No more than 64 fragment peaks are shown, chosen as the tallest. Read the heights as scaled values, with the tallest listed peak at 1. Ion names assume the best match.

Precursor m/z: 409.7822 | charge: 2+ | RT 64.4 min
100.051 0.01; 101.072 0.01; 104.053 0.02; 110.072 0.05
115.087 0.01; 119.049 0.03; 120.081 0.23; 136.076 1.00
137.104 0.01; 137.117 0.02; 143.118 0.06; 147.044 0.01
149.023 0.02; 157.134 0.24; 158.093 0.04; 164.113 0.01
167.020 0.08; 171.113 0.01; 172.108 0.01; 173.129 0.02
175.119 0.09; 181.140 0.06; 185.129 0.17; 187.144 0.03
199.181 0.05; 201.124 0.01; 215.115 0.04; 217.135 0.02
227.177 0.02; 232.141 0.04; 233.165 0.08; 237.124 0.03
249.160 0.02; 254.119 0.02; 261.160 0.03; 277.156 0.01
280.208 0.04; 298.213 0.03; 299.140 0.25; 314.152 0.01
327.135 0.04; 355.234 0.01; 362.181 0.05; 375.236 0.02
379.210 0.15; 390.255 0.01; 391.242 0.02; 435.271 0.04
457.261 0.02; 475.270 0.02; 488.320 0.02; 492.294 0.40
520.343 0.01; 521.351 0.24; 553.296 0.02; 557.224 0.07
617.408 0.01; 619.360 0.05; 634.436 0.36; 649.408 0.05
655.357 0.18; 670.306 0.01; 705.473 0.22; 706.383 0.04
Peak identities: Imm-Q at 101.072 | a2 at 157.134 | y1-NH3 at 164.113 | y1 at 181.140 | b2 at 185.129 | y2 at 280.208 | b3 at 298.213 | internal LLQ at 355.234 | y3-H2O at 390.255 | y3-NH3 at 391.242 | y4 at 521.351 | y5-NH3 at 617.408 | y5 at 634.436 | y6 at 705.473
Match: LALLQVR[Label:13C(6)], probability 0.99
Modifications: a heavy SILAC label on R7
Monoisotopic mass: 817.5481 Da
Cleavages seen: 5 of 6
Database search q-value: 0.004
Neutral mass: 817.550 Da
Residues the ladder does not order: L4-Q5

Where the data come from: Source organism: Homo sapiens. Quantitative proteomic characterization of stomach (gastric) cancer cell lines using a SILAC-labelled reference proteome as an internal standard. Several gastric cancer cell lines (SNU-1, SNU-5, SNU-16, MKN-45, MKN-74) were analysed with replicates and peptide fractionation. Experimental condition: strain: SNU-1; material: cells; health: stomach cancer; fraction: fraction 7. Digestion: trypsin. Which instrument and fragmentation? Q Exactive and HCD.